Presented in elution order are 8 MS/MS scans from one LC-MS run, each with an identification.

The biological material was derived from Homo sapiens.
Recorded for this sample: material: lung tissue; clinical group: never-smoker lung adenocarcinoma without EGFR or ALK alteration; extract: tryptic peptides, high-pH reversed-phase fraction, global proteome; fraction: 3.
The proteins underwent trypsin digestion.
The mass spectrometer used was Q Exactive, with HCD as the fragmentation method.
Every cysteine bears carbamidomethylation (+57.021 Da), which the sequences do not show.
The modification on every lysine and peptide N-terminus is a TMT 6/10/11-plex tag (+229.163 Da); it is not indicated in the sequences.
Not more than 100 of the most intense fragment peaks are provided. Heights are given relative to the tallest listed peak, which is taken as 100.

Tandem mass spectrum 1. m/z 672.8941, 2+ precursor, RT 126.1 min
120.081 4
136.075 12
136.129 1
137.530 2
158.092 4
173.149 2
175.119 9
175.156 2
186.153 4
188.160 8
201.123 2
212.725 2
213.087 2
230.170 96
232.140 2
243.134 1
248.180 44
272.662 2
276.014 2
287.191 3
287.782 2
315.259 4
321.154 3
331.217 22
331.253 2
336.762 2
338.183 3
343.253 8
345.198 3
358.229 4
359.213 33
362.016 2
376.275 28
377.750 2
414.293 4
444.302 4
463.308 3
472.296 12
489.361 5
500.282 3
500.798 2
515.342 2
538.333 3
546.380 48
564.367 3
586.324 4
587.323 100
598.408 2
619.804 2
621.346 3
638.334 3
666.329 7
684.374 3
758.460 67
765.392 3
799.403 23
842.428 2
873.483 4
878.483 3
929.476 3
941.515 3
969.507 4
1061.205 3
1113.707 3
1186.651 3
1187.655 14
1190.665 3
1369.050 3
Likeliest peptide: ELDPDGLK (99%)
Modifications: only the fixed ones
Chemical formula: C54[13C]8H103N11[15N]2O19
Share of listed intensity explained: 67%
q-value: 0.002
Neutral mass: 1343.774 Da
Annotation: 213.087 -> internal DP | 230.170 -> intact tag | 331.217 -> a1 | 359.213 -> b1 | 376.275 -> y1 | 444.302 -> a2 | 472.296 -> b2 | 489.361 -> y2 | 546.380 -> y3 | 587.323 -> b3 | 684.374 -> b4 | 758.460 -> y5 | 799.403 -> b5 | 873.483 -> y6 | 941.515 -> a7 | 969.507 -> b7

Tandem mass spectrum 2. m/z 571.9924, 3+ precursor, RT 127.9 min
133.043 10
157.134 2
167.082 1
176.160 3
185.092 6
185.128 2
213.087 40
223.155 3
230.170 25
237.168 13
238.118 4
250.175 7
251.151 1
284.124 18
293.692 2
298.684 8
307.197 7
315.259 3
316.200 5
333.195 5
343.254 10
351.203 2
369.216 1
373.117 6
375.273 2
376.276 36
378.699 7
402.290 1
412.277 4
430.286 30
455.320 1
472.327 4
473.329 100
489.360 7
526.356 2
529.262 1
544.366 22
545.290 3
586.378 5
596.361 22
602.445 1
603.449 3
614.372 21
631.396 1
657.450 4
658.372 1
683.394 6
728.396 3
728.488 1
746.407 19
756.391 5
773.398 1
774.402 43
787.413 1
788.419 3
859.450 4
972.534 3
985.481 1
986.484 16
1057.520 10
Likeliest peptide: LSPSCPDALAPK (99%)
Modifications: only the fixed ones
Chemical formula: C70[13C]8H130N16[15N]2O22S
Share of listed intensity explained: 83%
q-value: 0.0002
Neutral mass: 1712.955 Da
Annotation: 133.043 -> immonium C(cam) | 157.134 -> internal AL-CO | 167.082 -> internal SP-H2O | 185.092 -> internal SP | 185.128 -> internal AL | 213.087 -> internal PD | 230.170 -> intact tag | 237.168 -> y2²⁺ | 284.124 -> internal PDA | 315.259 -> a1 | 343.254 -> b1 | 373.117 -> internal CPD | 376.276 -> y1 | 402.290 -> a2 | 412.277 -> b2-H2O | 430.286 -> b2 | 455.320 -> y2-H2O | 473.329 -> y2 | 526.356 -> y3-H2O | 544.366 -> y3 | 586.378 -> a4 | 596.361 -> b4-H2O | 614.372 -> b4 | 657.450 -> y4 | 728.488 -> y5 | 746.407 -> a5 | 756.391 -> b5-H2O | 774.402 -> b5 | 986.484 -> b7 | 1057.520 -> b8
Another precursor seems to contribute: GSGNLEAIHIIK/3 at m/z 570.68, with 489.360 -> y2 | 545.290 -> b4 | 602.445 -> y3 | 658.372 -> b5 | 787.413 -> b6

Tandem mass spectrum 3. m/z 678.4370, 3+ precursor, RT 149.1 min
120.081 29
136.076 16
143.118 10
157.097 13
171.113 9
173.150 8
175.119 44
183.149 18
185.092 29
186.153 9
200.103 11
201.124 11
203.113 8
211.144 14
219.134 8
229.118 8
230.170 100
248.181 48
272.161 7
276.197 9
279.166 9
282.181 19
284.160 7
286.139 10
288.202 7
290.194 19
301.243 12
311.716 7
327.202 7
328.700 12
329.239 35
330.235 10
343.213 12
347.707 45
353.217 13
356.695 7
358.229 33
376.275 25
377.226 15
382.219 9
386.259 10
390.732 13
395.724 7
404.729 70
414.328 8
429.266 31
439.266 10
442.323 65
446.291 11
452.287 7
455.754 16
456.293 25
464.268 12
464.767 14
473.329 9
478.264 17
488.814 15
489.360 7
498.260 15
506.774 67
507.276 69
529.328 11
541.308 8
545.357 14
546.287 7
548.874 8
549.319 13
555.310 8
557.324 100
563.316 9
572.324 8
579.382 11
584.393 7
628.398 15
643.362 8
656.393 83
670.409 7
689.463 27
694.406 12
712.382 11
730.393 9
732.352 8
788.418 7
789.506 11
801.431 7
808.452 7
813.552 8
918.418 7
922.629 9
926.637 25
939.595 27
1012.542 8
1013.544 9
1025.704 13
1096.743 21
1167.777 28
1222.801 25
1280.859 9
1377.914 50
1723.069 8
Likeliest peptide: QAQVPLAAVIKPLAR (99%)
Modifications: only the fixed ones
Chemical formula: C88[13C]8H167N23[15N]2O22
Share of listed intensity explained: 38%
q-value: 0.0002
Neutral mass: 2032.289 Da
Annotation: 175.119 -> y1 | 230.170 -> intact tag | 282.181 -> internal PLA | 330.235 -> a1 | 353.217 -> internal PLAA | 358.229 -> b1 | 429.266 -> b2 | 439.266 -> y4-NH3 | 452.287 -> internal PLAAV | 456.293 -> y4 | 529.328 -> a3 | 548.874 -> y8²⁺ | 557.324 -> b3 | 584.393 -> y9²⁺ | 628.398 -> a4 | 656.393 -> b4 | 689.463 -> y11²⁺ | 789.506 -> b11²⁺ | 813.552 -> y5 | 926.637 -> y6 | 1025.704 -> y7 | 1096.743 -> y8 | 1167.777 -> y9 | 1280.859 -> y10 | 1377.914 -> y11

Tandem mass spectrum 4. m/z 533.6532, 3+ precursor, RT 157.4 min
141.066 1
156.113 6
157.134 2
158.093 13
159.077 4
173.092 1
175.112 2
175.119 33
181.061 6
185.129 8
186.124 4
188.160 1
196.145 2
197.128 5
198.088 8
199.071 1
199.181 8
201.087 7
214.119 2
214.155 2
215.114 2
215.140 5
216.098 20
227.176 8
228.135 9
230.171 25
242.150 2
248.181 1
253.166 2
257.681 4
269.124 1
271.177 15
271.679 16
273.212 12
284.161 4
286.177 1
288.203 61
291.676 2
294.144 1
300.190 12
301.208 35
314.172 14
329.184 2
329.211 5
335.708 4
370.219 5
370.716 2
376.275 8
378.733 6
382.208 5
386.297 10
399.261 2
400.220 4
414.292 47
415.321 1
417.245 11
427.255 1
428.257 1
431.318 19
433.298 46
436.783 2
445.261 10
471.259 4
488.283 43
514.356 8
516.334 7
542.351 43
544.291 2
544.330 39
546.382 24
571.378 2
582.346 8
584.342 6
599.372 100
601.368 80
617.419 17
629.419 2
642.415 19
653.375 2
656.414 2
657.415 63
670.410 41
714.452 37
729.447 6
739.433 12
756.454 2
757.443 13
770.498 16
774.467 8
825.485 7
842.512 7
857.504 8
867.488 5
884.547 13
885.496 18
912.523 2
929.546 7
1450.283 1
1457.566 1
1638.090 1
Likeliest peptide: ALQGASQIIAEIR (99%)
Modifications: only the fixed ones
Chemical formula: C67[13C]4H124N19[15N]O21
Share of listed intensity explained: 67%
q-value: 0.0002
Neutral mass: 1597.938 Da
Annotation: 141.066 -> internal AS-H2O | 157.134 -> internal IA-CO | 158.093 -> y1-NH3 | 159.077 -> internal AS | 173.092 -> internal AE-CO | 175.119 -> y1 | 185.129 -> internal IA | 198.088 -> internal SQ-H2O | 199.181 -> internal II-CO | 201.087 -> internal AE | 214.155 -> internal LQ-CO | 216.098 -> internal SQ | 227.176 -> internal II | 230.171 -> intact tag | 242.150 -> internal LQ | 271.177 -> y2-NH3 | 273.212 -> a1 | 288.203 -> y2 | 301.208 -> b1 | 314.172 -> internal IAE | 329.184 -> internal SQI | 386.297 -> a2 | 400.220 -> y3-NH3 | 414.292 -> b2 | 417.245 -> y3 | 427.255 -> internal IIAE | 471.259 -> y4-NH3 | 488.283 -> y4 | 514.356 -> a3 | 542.351 -> b3 | 571.378 -> a4 | 582.346 -> b4-NH3 | 584.342 -> y5-NH3 | 599.372 -> b4 | 601.368 -> y5 | 642.415 -> a5 | 670.410 -> b5 | 714.452 -> y6 | 729.447 -> a6 | 739.433 -> b6-H2O | 757.443 -> b6 | 825.485 -> y7-NH3 | 842.512 -> y7 | 857.504 -> a7 | 867.488 -> b7-H2O | 885.496 -> b7 | 912.523 -> y8-NH3 | 929.546 -> y8
Another precursor seems to contribute: ASGVLINVALGK/3 at m/z 534.01, with 376.275 -> y1 | 433.298 -> y2 | 445.261 -> b3 | 544.330 -> b4 | 546.382 -> y3 | 617.419 -> y4 | 657.415 -> b5 | 770.498 -> b6 | 884.547 -> b7

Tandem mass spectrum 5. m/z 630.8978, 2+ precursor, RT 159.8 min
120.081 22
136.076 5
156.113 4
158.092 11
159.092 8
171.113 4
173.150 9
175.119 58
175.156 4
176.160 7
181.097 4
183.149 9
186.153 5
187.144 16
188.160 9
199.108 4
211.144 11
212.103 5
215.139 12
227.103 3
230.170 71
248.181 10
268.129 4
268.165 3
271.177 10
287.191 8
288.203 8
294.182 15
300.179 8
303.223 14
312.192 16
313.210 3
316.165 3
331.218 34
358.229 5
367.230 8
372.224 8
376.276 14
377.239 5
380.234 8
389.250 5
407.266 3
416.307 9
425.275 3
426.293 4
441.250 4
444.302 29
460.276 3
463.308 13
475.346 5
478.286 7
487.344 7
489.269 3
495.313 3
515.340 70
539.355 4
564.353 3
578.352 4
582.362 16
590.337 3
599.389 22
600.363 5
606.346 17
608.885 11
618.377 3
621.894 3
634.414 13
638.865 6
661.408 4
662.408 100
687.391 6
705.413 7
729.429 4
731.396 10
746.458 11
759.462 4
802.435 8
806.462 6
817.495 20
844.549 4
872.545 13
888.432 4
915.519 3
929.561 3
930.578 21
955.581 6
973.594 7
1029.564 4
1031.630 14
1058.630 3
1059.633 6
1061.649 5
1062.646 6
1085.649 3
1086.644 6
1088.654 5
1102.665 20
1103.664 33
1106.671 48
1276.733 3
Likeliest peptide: TLAFPLTIR (99%)
Modifications: only the fixed ones
Chemical formula: C57[13C]4H102N13[15N]O14
Share of listed intensity explained: 61%
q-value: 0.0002
Neutral mass: 1259.781 Da
Annotation: 120.081 -> immonium F | 158.092 -> y1-NH3 | 175.119 -> y1 | 183.149 -> internal PL-CO | 187.144 -> internal LT-CO | 211.144 -> internal PL | 215.139 -> internal LT | 230.170 -> intact tag | 271.177 -> y2-NH3 | 288.203 -> y2 | 294.182 -> internal PLT-H2O | 303.223 -> a1 | 312.192 -> internal PLT | 316.165 -> internal AFP | 331.218 -> b1 | 372.224 -> y3-NH3 | 389.250 -> y3 | 416.307 -> a2 | 425.275 -> internal PLTI | 426.293 -> b2-H2O | 444.302 -> b2 | 487.344 -> a3 | 515.340 -> b3 | 582.362 -> y5-NH3 | 599.389 -> y5 | 621.894 -> precursor-H2O²⁺ | 634.414 -> a4 | 662.408 -> b4 | 729.429 -> y6-NH3 | 746.458 -> y6 | 759.462 -> b5 | 817.495 -> y7 | 844.549 -> a6 | 872.545 -> b6 | 930.578 -> y8 | 955.581 -> b7-H2O | 973.594 -> b7

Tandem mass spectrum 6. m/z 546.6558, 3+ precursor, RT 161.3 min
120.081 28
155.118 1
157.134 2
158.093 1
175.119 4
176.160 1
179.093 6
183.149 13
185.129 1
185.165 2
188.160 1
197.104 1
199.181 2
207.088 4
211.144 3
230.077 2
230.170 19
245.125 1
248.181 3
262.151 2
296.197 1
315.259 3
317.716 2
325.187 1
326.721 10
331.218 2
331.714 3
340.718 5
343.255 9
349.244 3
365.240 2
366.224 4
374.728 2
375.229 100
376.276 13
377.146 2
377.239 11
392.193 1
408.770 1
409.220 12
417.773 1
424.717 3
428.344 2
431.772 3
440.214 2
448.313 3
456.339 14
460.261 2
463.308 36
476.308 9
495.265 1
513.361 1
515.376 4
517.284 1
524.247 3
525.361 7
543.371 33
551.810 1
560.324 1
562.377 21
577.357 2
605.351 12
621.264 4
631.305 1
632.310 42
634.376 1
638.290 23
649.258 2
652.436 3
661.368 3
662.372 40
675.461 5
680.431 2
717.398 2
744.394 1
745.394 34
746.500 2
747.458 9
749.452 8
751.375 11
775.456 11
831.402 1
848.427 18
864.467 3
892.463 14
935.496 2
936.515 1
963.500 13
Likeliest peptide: TEGDIFAIVSK (99%)
Modifications: only the fixed ones
Chemical formula: C69[13C]8H126N14[15N]2O22
Share of listed intensity explained: 34%
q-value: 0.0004
Neutral mass: 1636.946 Da
Annotation: 120.081 -> immonium F | 230.170 -> intact tag | 331.218 -> b1 | 365.240 -> y5-NH3²⁺ | 376.276 -> y1 | 460.261 -> b2 | 463.308 -> y2 | 517.284 -> b3 | 562.377 -> y3 | 632.310 -> b4 | 675.461 -> y4 | 717.398 -> a5 | 745.394 -> b5 | 746.500 -> y5 | 864.467 -> a6 | 892.463 -> b6 | 963.500 -> b7

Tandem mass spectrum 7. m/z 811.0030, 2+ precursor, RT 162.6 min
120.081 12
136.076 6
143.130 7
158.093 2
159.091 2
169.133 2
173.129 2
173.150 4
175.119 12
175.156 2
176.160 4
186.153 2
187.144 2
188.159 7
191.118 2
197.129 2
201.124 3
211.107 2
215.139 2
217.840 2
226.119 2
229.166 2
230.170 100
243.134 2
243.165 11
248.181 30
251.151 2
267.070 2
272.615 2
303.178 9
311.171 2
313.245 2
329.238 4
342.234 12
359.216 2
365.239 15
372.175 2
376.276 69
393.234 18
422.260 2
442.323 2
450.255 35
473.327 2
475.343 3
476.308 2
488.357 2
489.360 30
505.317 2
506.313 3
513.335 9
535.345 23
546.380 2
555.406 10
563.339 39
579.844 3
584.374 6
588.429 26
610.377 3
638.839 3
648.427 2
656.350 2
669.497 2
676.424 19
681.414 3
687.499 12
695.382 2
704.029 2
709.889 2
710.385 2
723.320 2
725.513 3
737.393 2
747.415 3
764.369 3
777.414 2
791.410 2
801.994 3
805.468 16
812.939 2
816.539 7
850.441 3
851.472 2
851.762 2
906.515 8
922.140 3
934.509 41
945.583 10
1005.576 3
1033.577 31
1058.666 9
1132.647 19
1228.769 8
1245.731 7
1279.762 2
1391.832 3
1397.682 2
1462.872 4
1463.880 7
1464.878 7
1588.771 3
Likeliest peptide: YGIIEEVVIK (99%)
Modifications: only the fixed ones
Chemical formula: C71[13C]8H131N13[15N]2O20
Share of listed intensity explained: 67%
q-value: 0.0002
Neutral mass: 1619.991 Da
Annotation: 136.076 -> immonium Y | 215.139 -> internal IE-CO | 230.170 -> intact tag | 243.134 -> internal IE | 365.239 -> a1 | 372.175 -> internal IEE | 376.276 -> y1 | 393.234 -> b1 | 422.260 -> a2 | 450.255 -> b2 | 489.360 -> y2 | 535.345 -> a3 | 563.339 -> b3 | 588.429 -> y3 | 648.427 -> a4 | 676.424 -> b4 | 687.499 -> y4 | 801.994 -> precursor-H2O²⁺ | 805.468 -> b5 | 816.539 -> y5 | 906.515 -> a6 | 934.509 -> b6 | 945.583 -> y6 | 1005.576 -> a7 | 1033.577 -> b7 | 1058.666 -> y7 | 1132.647 -> b8 | 1228.769 -> y9 | 1245.731 -> b9

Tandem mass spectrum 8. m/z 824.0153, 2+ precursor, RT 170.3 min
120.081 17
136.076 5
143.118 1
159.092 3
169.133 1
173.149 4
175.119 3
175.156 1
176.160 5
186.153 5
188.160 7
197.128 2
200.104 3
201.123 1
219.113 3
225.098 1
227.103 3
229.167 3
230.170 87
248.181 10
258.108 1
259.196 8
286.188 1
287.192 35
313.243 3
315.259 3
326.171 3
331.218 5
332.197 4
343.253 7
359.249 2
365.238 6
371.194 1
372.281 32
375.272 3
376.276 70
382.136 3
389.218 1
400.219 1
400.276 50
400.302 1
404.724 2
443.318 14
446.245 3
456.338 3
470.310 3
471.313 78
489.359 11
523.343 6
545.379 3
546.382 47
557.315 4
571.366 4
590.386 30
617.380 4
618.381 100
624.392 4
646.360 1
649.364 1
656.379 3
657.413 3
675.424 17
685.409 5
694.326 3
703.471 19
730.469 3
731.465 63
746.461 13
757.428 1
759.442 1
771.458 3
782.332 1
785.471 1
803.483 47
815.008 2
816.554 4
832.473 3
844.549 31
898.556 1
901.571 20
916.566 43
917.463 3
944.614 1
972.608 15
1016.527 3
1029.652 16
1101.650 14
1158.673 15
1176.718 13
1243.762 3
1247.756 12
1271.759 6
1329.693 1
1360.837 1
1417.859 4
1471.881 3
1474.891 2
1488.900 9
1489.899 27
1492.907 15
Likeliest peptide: GLAFILGAEGIK (99%)
Modifications: only the fixed ones
Chemical formula: C72[13C]8H133N15[15N]2O19
Share of listed intensity explained: 81%
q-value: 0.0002
Neutral mass: 1646.016 Da
Annotation: 120.081 -> immonium F | 219.113 -> internal AF | 230.170 -> intact tag | 258.108 -> internal GAE | 259.196 -> a1 | 287.192 -> b1 | 332.197 -> internal LAF | 359.249 -> y1-NH3 | 371.194 -> internal LGAE | 372.281 -> a2 | 376.276 -> y1 | 400.276 -> b2 | 443.318 -> a3 | 471.313 -> b3 | 489.359 -> y2 | 546.382 -> y3 | 590.386 -> a4 | 618.381 -> b4 | 657.413 -> y4-H2O | 675.424 -> y4 | 703.471 -> a5 | 731.465 -> b5 | 746.461 -> y5 | 785.471 -> y6-H2O | 803.483 -> y6 | 815.008 -> precursor-H2O²⁺ | 816.554 -> a6 | 844.549 -> b6 | 898.556 -> y7-H2O | 901.571 -> b7 | 916.566 -> y7 | 944.614 -> a8 | 972.608 -> b8 | 1029.652 -> y8 | 1101.650 -> b9 | 1158.673 -> b10 | 1176.718 -> y9 | 1243.762 -> a11 | 1247.756 -> y10 | 1271.759 -> b11 | 1360.837 -> y11